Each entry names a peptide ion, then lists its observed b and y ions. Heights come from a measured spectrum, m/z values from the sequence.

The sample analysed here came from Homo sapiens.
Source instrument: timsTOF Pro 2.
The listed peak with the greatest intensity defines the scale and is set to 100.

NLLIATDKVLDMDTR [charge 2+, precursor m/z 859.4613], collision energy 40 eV
228.134	82	b2
341.218	100	b3
391.194	87	y3
454.302	79	b4
525.340	43	b5
849.413	68	y7
869.509	63	b8
1193.583	71	y10
1264.620	87	y11
1490.788	34	y13

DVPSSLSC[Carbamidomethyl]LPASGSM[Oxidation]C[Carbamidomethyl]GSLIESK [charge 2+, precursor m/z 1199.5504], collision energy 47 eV
476.271	87	y4
486.219	55	b5
589.356	88	y5
686.336	55	b7
733.409	50	y7
893.440	75	y8
959.450	100	b9
1184.529	30	y11
1271.561	62	y12
1439.651	48	y14

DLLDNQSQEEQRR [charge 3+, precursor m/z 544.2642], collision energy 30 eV
342.202	11	b3
457.229	7	b4
459.279	7	y3
466.731	16	y7++
530.760	13	y8++
571.272	6	b5
587.782	36	y9++
588.321	8	y4
645.295	70	y10++
701.837	100	y11++
717.364	10	y5
845.422	5	y6
1043.464	5	b9

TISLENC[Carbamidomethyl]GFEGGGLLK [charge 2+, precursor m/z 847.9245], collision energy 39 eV
215.139	85	b2
260.197	93	y2
302.171	31	b3
430.302	56	y4
487.324	54	y5
544.298	100	b5
544.345	39	y6
658.341	59	b6
673.388	58	y7
818.371	65	b7
875.393	61	b8
877.478	71	y9
1022.461	12	b9
1037.508	47	y10
1151.504	55	b10
1151.551	65	y11
1208.525	30	b11
1280.594	38	y12
1393.678	50	y13
1480.710	66	y14

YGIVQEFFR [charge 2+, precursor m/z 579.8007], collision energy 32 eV
322.187	63	y2
690.346	52	b6
726.357	100	y5
825.425	76	y6
938.509	56	y7

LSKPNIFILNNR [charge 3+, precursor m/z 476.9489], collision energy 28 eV
403.205	72	y3
516.289	69	y4
550.814	69	y9++
614.862	89	y10++
629.373	75	y5
653.398	100	b6
658.378	60	y11++
776.441	89	y6
800.466	50	b7
1003.568	34	y8
1100.621	72	y9